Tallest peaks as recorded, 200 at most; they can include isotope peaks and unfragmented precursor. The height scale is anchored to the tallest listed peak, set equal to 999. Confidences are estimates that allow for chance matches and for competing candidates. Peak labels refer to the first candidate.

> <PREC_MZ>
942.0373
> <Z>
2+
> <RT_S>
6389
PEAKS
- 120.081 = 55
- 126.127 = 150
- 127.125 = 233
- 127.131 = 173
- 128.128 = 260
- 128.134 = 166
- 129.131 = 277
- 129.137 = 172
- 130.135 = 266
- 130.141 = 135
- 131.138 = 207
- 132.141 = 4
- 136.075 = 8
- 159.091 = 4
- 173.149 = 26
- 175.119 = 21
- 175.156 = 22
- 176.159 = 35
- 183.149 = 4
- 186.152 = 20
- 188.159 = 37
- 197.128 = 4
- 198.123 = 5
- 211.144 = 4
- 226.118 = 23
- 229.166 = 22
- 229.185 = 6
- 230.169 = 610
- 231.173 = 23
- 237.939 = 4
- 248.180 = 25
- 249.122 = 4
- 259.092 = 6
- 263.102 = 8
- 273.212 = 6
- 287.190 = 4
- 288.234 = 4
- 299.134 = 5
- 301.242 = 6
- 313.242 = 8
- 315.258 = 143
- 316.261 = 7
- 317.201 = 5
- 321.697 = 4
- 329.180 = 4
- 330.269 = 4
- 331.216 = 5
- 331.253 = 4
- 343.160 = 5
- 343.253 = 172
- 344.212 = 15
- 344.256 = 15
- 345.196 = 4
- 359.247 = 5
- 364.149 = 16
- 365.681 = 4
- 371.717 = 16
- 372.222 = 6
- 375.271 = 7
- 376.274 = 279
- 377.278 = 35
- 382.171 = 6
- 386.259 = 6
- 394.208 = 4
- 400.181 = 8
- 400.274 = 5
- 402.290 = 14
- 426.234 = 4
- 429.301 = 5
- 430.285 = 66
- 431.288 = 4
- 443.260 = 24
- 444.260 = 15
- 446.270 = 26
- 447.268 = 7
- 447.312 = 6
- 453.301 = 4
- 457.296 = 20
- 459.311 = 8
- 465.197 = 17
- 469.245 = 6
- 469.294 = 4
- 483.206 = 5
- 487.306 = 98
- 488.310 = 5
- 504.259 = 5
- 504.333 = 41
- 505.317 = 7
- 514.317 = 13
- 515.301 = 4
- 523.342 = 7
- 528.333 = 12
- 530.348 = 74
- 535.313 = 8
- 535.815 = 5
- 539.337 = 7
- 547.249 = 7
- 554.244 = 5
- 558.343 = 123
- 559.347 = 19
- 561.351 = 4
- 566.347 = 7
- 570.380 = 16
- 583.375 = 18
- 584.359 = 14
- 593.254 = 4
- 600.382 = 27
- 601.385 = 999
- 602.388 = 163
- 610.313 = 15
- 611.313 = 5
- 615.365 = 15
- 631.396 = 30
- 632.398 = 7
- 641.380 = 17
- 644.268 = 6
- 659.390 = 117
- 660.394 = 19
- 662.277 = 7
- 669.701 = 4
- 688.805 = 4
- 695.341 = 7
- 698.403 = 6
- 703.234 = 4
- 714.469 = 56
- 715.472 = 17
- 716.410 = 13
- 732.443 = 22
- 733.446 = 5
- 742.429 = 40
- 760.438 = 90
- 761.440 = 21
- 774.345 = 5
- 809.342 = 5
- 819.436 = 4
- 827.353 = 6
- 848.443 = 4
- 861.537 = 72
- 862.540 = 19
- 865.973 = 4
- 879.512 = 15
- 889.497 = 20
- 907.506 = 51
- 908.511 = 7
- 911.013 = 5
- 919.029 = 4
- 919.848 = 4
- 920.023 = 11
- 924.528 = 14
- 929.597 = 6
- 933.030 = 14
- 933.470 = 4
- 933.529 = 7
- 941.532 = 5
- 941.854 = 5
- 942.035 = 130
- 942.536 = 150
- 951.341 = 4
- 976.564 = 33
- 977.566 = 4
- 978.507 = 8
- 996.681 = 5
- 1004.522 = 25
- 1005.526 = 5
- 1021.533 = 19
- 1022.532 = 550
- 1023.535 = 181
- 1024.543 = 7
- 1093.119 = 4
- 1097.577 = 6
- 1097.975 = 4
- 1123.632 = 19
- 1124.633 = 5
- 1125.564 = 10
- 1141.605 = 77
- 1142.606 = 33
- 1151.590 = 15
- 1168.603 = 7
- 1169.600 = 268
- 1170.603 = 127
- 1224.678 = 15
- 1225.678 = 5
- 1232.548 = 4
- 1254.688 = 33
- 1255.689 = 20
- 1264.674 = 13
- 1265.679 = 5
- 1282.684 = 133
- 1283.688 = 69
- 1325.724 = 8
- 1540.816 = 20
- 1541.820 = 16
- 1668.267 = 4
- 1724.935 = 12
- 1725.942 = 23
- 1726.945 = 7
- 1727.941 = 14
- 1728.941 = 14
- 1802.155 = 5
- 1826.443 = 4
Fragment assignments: 120.081: imm. F, 126.127: reporter, 127.125: reporter, 127.131: reporter, 128.128: reporter, 128.134: reporter, 129.131: reporter, 129.137: reporter, 130.135: reporter, 130.141: reporter, 131.138: reporter, 132.141: reporter M+1, 183.149: int. IP-CO, 198.123: int. PQ-CO, 211.144: int. IP, 226.118: int. PQ, 230.169: intact tag, 231.173: intact tag M+1, 249.122: int. TF, 263.102: int. FD, 315.258: a1, 316.261: a1 M+1, 343.253: b1, 344.256: b1 M+1, 359.247: y1-NH3, 364.149: int. TFD, 376.274: y1, 377.278: y1 M+1, 402.290: a2, 430.285: b2, 431.288: b2 M+1, 459.311: a3, 465.197: int. TTFD, 469.294: b3-H2O, 487.306: b3, 488.310: b3 M+1, 504.333: y2, 530.348: a4, 558.343: b4, 559.347: b4 M+1, 583.375: y3-H2O, 584.359: y3-NH3, 601.385: y3, 602.388: y3 M+1, 631.396: a5, 632.398: a5 M+1, 641.380: b5-H2O, 659.390: b5, 660.394: b5 M+1, 714.469: y4, 715.472: y4 M+1, 732.443: a6, 733.446: a6 M+1, 742.429: b6-H2O, 760.438: b6, 761.440: b6 M+1, 861.537: y5, 862.540: y5 M+1, 879.512: a7, 889.497: b7-H2O, 907.506: b7, 908.511: b7 M+1, 933.030: parent-H2O 2+, 933.529: parent-H2O 2+ M+1, 942.035: parent 2+, 942.536: parent 2+ M+1, 976.564: y6, 977.566: y6 M+1, 1004.522: b8-H2O, 1005.526: b8-H2O M+1, 1022.532: b8, 1023.535: b8 M+1, 1024.543: b8 M+2, 1123.632: y7, 1124.633: y7 M+1, 1141.605: a9, 1142.606: a9 M+1, 1151.590: b9-H2O, 1169.600: b9, 1170.603: b9 M+1, 1224.678: y8, 1225.678: y8 M+1, 1254.688: a10, 1255.689: a10 M+1, 1264.674: b10-H2O, 1265.679: b10-H2O M+1, 1282.684: b10, 1283.688: b10 M+1, 1325.724: y9, 1540.816: y12, 1541.820: y12 M+1
Proposed peptide: (+229.16)-ISGATTFDFIPQK(+229.16), secure, 99%
PTMs: a TMT 6/10/11-plex tag on the N-terminus and a TMT 6/10/11-plex tag on K13 | Error: -0.3 ppm | Matched intensity: 89% | Bonds covered: 12 of 12 | Protein match: Calcium/calmodulin-dependent protein kinase type II alpha chain (CaMKII, Q00168) | Taxon: Drosophila melanogaster | Order not shown by the fragments: none

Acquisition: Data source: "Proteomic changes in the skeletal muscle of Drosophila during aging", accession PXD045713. Origin (species): Drosophila melanogaster. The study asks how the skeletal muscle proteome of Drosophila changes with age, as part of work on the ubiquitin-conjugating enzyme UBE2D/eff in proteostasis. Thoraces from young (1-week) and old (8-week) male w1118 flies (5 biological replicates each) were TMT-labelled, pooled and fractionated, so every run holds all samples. Conditions of this sample: run type: fraction series; strain: w1118; material: thorax (skeletal muscle), male; mixed conditions: age 1 week and 8 weeks; fraction: 4. Protein digestion was performed with trypsin. Which instrument and fragmentation? Orbitrap Fusion and HCD.